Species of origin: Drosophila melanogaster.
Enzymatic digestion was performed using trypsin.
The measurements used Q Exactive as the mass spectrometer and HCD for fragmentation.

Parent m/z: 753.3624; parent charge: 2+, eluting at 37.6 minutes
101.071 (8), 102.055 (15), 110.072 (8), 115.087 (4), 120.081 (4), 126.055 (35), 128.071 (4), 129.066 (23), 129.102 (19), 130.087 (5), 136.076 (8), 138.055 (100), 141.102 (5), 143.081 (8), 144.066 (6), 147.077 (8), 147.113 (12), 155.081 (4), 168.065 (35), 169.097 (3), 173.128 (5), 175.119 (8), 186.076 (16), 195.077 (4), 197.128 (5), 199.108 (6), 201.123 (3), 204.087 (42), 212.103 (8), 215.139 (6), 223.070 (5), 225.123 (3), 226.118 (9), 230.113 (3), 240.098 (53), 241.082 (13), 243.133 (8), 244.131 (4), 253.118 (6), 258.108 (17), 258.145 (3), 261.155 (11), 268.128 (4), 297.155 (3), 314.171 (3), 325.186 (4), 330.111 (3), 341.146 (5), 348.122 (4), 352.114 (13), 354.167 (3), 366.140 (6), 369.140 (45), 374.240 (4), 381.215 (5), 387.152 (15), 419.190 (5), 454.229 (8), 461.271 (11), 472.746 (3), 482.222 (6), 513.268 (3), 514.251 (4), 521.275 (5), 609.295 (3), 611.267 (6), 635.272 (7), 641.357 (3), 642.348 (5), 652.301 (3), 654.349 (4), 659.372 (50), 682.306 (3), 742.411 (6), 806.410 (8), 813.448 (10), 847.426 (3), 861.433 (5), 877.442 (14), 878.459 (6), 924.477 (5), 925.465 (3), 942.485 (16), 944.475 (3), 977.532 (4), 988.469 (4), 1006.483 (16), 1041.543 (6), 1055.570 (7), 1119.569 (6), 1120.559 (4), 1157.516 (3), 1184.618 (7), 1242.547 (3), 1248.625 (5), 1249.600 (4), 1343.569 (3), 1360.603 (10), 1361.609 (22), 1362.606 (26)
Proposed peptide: EQEIEAM[Oxidation]PTSLNK
Conf.: 99%
Modifications: oxidation on M7
Formula: C62H104N16O25S
Calculated mass: 1504.7079 Da
Mass error: +1.5 ppm
Bond coverage: 10 of 12
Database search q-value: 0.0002
Neutral mass: 1504.710 Da
Ions assigned: 101.071 (imm(Q)); 102.055 (a1); 129.102 (y1-H2O); 130.087 (y1-NH3); 147.113 (y1); 230.113 (a2); 240.098 (b2-H2O); 241.082 (b2-NH3); 244.131 (y2-NH3); 258.108 (b2); 261.155 (y2); 314.171 (internal-IEA); 330.111 (internal-EAM[Oxidation]-H2O); 348.122 (internal-EAM[Oxidation]); 369.140 (b3-H2O); 374.240 (y3); 387.152 (b3); 461.271 (y4); 482.222 (b4-H2O); 513.268 (internal-PTSLN); 611.267 (b5-H2O); 641.357 (y6-H2O); 642.348 (y6-NH3); 659.372 (y6); 682.306 (b6-H2O); 742.411 (y7-CH4SO); 806.410 (y7); 813.448 (y8-CH4SO); 877.442 (y8); 942.485 (y9-CH4SO); 988.469 (y9-H2O); 1006.483 (y9); 1055.570 (y10-CH4SO); 1119.569 (y10); 1184.618 (y11-CH4SO); 1248.625 (y11)